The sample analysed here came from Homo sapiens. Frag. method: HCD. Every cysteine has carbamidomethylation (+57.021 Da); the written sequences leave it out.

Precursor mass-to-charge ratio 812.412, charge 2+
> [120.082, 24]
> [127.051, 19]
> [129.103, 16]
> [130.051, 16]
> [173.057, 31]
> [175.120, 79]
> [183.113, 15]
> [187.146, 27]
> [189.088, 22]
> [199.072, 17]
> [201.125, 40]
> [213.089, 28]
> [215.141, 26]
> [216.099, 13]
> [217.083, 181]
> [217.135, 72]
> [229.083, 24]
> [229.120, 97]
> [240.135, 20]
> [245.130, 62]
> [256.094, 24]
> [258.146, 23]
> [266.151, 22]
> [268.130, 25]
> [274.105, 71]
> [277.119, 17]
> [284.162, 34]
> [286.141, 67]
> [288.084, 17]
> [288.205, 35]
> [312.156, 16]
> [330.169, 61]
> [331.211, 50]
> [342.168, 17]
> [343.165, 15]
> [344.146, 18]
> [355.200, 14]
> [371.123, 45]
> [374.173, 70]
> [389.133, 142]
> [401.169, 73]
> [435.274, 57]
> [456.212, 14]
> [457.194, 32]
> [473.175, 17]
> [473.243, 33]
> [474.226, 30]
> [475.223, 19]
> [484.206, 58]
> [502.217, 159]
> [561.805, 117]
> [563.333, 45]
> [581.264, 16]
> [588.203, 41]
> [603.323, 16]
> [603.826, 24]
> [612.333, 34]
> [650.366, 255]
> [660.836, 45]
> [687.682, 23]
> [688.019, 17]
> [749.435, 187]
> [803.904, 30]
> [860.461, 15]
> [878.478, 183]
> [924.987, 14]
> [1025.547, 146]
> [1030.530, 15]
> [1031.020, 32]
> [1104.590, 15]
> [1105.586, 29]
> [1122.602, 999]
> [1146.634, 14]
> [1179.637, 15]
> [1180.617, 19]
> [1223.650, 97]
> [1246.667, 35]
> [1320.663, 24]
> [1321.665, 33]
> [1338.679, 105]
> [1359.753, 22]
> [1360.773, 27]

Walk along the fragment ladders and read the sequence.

Precursor record: m/z 812.412 | charge 2+ | neutral mass 1622.809 Da.

Stepping through the y ions from the C-terminus, beginning from water plus a proton (19.018):
y1 175.120: +156.102 = R
y2 288.205: +113.085 = L/I
y3 435.274: +147.069 = F
y4 563.333: +128.059 = Q
y5 650.366: +87.033 = S
y6 749.435: +99.069 = V
y7 878.478: +129.043 = E
y8 1025.547: +147.069 = F
y9 1122.602: +97.055 = P
y10 1223.650: +101.048 = T
y11 1338.679: +115.029 = D
MH+ - last y ion: 285.14 = a gap that fits E + R, or V + W (order open)

b series, N-terminal residue first, counted from a proton (1.007):
b2 173.057: +172.050 = a gap that fits D + G (order open)
b3 286.141: +113.084 = L/I
b4 401.169: +115.028 = D
b5 502.217: +101.048 = T

Combined: {172.050}LDTPFEVSQFLR. These steps give only the mass of each gap. Mass does not tell L from I, so L stands for either.

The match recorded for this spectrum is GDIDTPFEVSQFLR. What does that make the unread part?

GD accounts for the 172.050 gap (calc. 172.048).
Whole peptide: calculated 1622.794 Da, measured 1622.809.

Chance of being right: 99%
Peak assignments:
- 120.082: F immonium
- 173.057: b2
- 175.120: y1
- 189.088: internal DT-CO
- 199.072: internal DT-H2O
- 201.125: internal DI-CO
- 216.099: internal SQ
- 217.083: internal DT
- 217.135: internal PF-CO
- 229.120: internal DI
- 245.130: internal PF
- 258.146: a3
- 268.130: b3-H2O
- 277.119: internal FE
- 286.141: b3
- 288.205: y2
- 312.156: internal IDT-H2O
- 330.169: internal IDT
- 344.146: internal DID
- 374.173: internal PFE
- 401.169: b4
- 435.274: y3
- 473.243: internal PFEV
- 474.226: a5
- 475.223: internal TPFE
- 484.206: b5-H2O
- 502.217: b5
- 561.805: y9^2+
- 563.333: y4
- 581.264: b6-H2O
- 603.323: y10-H2O^2+
- 612.333: y10^2+
- 650.366: y5
- 660.836: y11-H2O^2+
- 749.435: y6
- 860.461: y7-H2O
- 878.478: y7
- 1025.547: y8
- 1104.590: y9-H2O
- 1122.602: y9
- 1223.650: y10
- 1320.663: y11-H2O
- 1321.665: y11-H2O iso1
- 1338.679: y11